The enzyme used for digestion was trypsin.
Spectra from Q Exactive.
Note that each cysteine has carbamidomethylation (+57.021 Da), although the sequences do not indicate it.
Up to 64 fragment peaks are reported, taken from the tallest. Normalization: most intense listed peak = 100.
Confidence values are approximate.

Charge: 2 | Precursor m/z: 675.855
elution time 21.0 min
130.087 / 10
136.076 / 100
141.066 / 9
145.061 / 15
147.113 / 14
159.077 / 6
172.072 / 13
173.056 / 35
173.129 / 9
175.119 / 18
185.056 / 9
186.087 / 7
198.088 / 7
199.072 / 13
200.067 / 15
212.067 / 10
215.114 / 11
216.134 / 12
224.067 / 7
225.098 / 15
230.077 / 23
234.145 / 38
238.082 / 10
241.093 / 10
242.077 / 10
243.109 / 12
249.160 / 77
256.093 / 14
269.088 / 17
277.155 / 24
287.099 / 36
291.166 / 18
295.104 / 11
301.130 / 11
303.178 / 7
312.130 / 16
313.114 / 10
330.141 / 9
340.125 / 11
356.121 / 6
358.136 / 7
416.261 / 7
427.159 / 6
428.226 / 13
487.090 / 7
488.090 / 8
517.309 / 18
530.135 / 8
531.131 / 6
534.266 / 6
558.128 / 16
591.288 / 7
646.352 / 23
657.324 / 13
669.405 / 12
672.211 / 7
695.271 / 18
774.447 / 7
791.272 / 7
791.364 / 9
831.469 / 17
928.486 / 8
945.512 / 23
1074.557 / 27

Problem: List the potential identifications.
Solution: YLENGKETLQR [99%]

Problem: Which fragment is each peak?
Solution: 136.076 [Y immonium], 175.119 [y1], 249.160 [a2], 277.155 [b2], 303.178 [y2], 416.261 [y3], 517.309 [y4], 646.352 [y5], 774.447 [y6], 831.469 [y7], 928.486 [y8-NH3], 945.512 [y8], 1074.557 [y9]

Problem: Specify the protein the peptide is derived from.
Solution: Butyrophilin subfamily 1 member A1-like (LOC100059994, A0A5F5PI45), residues 193 to 203 (other genes whose proteins hold it: 32).